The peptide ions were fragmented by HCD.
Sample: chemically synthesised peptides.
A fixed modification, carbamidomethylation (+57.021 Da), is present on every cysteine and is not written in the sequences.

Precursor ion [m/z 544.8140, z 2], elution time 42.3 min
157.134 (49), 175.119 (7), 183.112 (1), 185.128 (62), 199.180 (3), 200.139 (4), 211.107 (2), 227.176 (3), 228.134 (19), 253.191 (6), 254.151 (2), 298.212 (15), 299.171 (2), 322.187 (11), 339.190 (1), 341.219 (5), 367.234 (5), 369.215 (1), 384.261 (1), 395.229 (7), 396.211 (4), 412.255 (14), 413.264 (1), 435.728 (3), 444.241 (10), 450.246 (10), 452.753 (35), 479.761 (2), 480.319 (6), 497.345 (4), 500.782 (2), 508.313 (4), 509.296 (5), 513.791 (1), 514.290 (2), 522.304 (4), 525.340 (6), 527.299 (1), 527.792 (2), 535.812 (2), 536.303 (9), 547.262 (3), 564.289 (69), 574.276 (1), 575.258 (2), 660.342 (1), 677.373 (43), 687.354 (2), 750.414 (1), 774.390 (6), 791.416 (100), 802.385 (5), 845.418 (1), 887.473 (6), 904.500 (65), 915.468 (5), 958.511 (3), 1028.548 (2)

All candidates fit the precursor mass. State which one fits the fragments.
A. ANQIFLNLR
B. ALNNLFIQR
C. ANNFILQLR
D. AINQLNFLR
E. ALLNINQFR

Result: E, ALLNINQFR. Totals of matched b and y ions: 2 for A, 6 for B, 2 for C, 6 for D and 15 for E.

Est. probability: 0.99
Labelled peaks: y1 at 175.119 | y2 at 322.187 | y3 at 450.246 | y4 at 564.289 | y5 at 677.373 | y5²⁺ at 339.190 | y6 at 791.416 | y6²⁺ at 396.211 | y7 at 904.500 | y7²⁺ at 452.753 | y8²⁺ at 509.296 | b2 at 185.128 | b3 at 298.212 | b4 at 412.255 | b5 at 525.340 | y4-NH3 at 547.262 | y5-NH3 at 660.342 | y6-NH3 at 774.390 | y7-NH3 at 887.473 | y7-NH3²⁺ at 444.241 | y8-NH3²⁺ at 500.782 | b4-NH3 at 395.229 | b5-NH3 at 508.313 | b7-NH3 at 750.414 | a2 at 157.134 | a4 at 384.261 | a5 at 497.345 | precursor-H2O²⁺ at 535.812 | precursor-NH3²⁺ at 536.303 | internal LL-CO at 199.180 | internal LN-CO at 200.139 | internal LL at 227.176 | internal LN at 228.134 | internal LLN at 341.219